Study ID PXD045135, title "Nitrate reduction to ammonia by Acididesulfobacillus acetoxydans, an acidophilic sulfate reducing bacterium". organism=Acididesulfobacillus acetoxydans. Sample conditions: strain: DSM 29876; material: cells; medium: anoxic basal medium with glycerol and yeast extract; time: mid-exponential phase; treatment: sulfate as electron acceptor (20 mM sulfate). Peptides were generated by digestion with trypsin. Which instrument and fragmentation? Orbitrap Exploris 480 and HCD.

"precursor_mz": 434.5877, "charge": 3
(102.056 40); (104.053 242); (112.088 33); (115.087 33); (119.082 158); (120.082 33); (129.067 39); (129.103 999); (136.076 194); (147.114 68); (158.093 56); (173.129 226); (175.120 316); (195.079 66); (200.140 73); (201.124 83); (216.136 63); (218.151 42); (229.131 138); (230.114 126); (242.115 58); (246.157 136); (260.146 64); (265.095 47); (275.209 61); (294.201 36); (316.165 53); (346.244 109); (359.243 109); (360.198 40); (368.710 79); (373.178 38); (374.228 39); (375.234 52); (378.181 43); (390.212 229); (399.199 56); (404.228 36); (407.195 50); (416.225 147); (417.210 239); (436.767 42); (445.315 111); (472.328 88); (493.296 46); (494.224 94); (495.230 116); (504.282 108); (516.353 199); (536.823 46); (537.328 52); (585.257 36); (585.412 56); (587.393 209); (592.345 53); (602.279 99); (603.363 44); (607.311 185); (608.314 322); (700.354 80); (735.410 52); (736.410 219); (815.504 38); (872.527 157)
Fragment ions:
- 147.11: y1 +K
- 275.21: y2 +K
- 346.24: y3 +A
- 445.32: y4 +V
- 516.35: y5 +A
- 587.39: y6 +A
- 294.20: y6 2+
- 815.50: y8 +DI
- 872.53: y9 +G
- 436.77: y9 2+
- 536.82: y11 2+ +SL
- 230.11: b2 +TQ
- 602.28: b6
- 129.10: y1-H2O
- 592.35: y12-NH3 2+
- 585.26: b6-NH3
- 537.33: y11 2+ 13C
Candidates: {"TQSLGDIAAVAKK": "firm, 99%"}
PTMs: none
Molecular formula: C56H100N16O19
Theoretical neutral mass: 1300.7351 Da
Precursor mass error: +4.8 ppm
Bonds covered: 10 of 12
Protein: Protein tex (DEACI_0626, A0A8S0WX42)
Position in protein: 207-219
Protein's organism: Acididesulfobacillus acetoxydans
Measured neutral mass: 1300.741 Da